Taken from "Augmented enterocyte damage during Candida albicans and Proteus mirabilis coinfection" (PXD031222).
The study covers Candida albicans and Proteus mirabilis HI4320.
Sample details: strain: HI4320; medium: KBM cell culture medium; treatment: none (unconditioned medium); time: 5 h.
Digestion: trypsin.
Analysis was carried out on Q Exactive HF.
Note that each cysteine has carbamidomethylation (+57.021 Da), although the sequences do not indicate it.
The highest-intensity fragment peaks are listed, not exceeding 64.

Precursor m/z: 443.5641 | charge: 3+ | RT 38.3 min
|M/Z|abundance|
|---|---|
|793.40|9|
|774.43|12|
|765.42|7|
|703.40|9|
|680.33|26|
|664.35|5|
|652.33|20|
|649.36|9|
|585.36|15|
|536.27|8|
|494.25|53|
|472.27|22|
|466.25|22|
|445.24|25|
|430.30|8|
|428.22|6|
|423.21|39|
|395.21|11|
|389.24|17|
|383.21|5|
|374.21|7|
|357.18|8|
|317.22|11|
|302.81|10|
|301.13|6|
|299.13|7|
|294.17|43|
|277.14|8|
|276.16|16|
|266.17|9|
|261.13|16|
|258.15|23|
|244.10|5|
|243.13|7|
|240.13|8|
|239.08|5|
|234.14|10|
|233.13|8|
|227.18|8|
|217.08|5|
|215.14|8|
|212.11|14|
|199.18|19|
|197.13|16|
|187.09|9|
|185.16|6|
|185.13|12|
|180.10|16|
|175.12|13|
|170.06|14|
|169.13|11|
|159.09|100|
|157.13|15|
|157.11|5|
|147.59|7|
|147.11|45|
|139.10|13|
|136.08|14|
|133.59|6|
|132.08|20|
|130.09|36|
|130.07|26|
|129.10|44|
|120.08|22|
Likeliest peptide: RHEAWLM(ox)LEK (0.99)
Mods: oxidation on M7
Theoretical neutral mass: 1327.6707 Da
Precursor mass error: -0.2 ppm
From protein: 30S ribosomal protein S1 (rpsA, B4ET27)
Position in protein: 91-100
Organism: Proteus mirabilis
Peak assignments:
129.10 → y(1)-H2O
130.09 → y(1)-NH3
147.11 → y(1)
147.59 → b(2)^2
159.09 → imm W
212.11 → b(3)^2
215.14 → internal-LE-CO
233.13 → internal-LM(ox)-CO
243.13 → internal-LE
258.15 → y(2)-H2O
261.13 → internal-LM(ox)
266.17 → a(2)
276.16 → y(2)
277.14 → b(2)-NH3
294.17 → b(2)
374.21 → internal-LM(ox)L
389.24 → y(3)
395.21 → a(3)
423.21 → b(3)
466.25 → a(4)
472.27 → y(4)-CH4SO
494.25 → b(4)
536.27 → y(4)
585.36 → y(5)-CH4SO
649.36 → y(5)
652.33 → a(5)
680.33 → b(5)
793.40 → b(6)